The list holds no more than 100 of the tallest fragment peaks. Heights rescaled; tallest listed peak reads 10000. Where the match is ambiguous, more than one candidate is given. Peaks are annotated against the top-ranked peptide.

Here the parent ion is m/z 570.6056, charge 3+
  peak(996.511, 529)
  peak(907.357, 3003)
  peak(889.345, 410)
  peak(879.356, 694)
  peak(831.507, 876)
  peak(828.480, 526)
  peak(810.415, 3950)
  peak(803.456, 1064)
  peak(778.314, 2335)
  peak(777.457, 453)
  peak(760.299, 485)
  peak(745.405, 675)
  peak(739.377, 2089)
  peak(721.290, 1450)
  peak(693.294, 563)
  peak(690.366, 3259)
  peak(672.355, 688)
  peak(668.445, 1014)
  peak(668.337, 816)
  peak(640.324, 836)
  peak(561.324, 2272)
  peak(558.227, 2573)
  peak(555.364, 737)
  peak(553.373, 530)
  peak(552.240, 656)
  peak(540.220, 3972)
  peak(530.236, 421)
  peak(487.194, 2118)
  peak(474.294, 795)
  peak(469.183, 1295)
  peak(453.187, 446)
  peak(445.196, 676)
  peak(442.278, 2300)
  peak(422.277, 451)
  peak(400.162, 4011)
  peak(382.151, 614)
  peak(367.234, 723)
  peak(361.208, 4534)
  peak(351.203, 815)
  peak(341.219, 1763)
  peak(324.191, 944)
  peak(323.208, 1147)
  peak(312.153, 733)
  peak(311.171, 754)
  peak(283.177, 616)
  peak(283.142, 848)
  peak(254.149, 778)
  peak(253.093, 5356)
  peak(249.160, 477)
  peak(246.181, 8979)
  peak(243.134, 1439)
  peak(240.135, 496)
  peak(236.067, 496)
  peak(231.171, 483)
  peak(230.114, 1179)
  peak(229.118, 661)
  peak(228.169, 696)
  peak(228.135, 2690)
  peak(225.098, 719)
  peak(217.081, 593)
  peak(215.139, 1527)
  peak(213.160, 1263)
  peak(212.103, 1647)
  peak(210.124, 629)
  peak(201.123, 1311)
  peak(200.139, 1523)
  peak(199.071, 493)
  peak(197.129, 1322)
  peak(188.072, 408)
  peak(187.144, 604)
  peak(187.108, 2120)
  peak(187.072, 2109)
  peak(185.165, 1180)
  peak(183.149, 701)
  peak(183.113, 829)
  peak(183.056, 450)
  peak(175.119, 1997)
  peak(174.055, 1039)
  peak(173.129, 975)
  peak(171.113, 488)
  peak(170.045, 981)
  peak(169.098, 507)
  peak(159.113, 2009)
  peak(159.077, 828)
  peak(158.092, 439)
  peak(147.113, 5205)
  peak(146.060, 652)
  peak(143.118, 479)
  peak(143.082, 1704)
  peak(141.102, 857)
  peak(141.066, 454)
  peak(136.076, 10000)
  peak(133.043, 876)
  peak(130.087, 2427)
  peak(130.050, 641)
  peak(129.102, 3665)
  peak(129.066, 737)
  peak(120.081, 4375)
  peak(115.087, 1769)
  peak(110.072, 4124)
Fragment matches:
y1	147.113
y2	246.181
y3	361.208
y4	474.294
y5	561.324
y6	690.366
y7	803.456
b2	253.093
b3	400.162
b4	487.194
b5	558.227
b6	721.290
b7	778.314
b8	907.357
y1-18	129.102
y1-17	130.087
y2-18	228.169
y6-18	672.355
b3-18	382.151
b4-18	469.183
b5-18	540.220
b7-18	760.299
b8-18	889.345
a2	225.098
a5	530.236
internal SA-18	141.066
internal SA	159.077
internal SI-28	173.129
internal SI-18	183.113
internal GE	187.072
internal ES-18	199.071
internal SI	201.123
internal EI-28	215.139
internal ES	217.081
internal IN(+0.98)	229.118
internal EI	243.134
internal ESIN(+0.98)	445.196
immonium H	110.072
immonium F	120.081
immonium Y	136.076
Rank 1: DHFSAYGEIESIN(+0.98)VK
ID confidence: 99%
Elemental formula: C76H112N18O27 | Intensity explained: 61% | Bonds covered: 13 of 14 | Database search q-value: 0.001 | Measured neutral mass: 1708.795 Da | Residues the ladder does not order: D1-H2

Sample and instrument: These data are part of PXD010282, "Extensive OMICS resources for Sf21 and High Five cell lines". The study covers Spodoptera frugiperda and Trichoplusia ni. Sample conditions: strain: Sf21; material: cells; extract: tryptic peptides, high pH reversed-phase prefractionated; method: MaxQuant Andromeda peak list, HCD FTMS. Proteolytic enzyme: trypsin. Fragment peaks have been charge-reduced to 1+ wherever their charge could be determined.